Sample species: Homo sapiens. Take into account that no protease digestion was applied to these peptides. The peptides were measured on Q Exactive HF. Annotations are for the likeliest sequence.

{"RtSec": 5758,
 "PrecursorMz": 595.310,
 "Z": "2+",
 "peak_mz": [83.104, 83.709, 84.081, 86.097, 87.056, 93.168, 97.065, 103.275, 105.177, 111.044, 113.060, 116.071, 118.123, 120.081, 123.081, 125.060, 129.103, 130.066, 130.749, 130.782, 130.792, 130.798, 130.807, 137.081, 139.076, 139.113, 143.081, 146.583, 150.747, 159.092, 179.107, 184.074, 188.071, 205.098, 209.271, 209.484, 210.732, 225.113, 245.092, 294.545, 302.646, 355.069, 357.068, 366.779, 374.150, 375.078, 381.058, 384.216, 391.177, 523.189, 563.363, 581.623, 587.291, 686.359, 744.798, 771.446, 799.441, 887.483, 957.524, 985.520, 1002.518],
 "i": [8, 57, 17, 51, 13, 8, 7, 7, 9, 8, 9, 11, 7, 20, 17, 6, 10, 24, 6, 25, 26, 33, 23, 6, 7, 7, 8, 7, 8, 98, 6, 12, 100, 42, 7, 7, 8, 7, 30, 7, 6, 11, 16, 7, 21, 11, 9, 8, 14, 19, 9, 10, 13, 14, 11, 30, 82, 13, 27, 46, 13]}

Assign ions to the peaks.
159.09 [immonium W], 799.44 [b7], 86.10 [immonium L/I], 985.52 [b8], 205.10 [y1], 771.45 [a7], 957.52 [a8], 686.36 [b6], 391.18 [y2], 87.06 [immonium N], 587.29 [b5], 887.48 [y6]

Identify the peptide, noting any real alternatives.
STNQRVLWW (confidence 0.99)